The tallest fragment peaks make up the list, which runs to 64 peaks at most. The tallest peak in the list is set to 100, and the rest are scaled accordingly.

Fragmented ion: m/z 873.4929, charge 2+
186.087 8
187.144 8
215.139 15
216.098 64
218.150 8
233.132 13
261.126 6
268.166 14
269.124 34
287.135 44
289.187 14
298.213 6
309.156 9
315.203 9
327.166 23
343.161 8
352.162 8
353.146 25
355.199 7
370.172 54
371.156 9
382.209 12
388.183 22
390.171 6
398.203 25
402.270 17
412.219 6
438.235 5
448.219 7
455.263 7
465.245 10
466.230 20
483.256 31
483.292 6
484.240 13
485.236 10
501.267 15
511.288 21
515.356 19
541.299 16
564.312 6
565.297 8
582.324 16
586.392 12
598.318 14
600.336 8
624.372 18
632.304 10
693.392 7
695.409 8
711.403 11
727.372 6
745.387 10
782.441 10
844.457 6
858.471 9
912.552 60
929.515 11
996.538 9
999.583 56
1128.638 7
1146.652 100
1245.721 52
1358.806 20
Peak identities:
218.150	y2
289.187	y3
402.270	y4
515.356	y5
586.392	y6
912.552	y9
999.583	y10
1146.652	y11
1245.721	y12
1358.806	y13
216.098	b2
287.135	b3
388.183	b4
501.267	b5
600.336	b6
1128.638	y11-H2O
269.124	b3-H2O
370.172	b4-H2O
371.156	b4-NH3
483.256	b5-H2O
484.240	b5-NH3
582.324	b6-H2O
186.087	internal-NA
187.144	internal-TL-CO
215.139	internal-TL
298.213	internal-ALL
309.156	internal-PTQ-H2O
327.166	internal-PTQ
398.203	internal-PTQA
511.288	internal-PTQAL
624.372	internal-PTQALL
Putative IDs:
1. TNATLVFSPTQALLAAK, probability 99%
Elemental formula: C79H132N20O24
Calculated mass: 1744.9723 Da
Error: -0.6 ppm
Intensity explained: 72%
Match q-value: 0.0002
Protein: Probable transaldolase (tal, Q8KGF8)
Taxon: Chlorobaculum tepidum
Precursor neutral mass: 1744.971 Da
Stretches of unproven order: T1-N2, P9-Q11, A16-K17

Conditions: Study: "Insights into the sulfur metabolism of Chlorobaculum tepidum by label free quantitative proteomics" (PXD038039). organism=Chlorobaculum tepidum TLS. Experimental condition: material: extracellular sulfur globules; time: 40 hours post incubation. Digest: trypsin. Ions fragmented via HCD.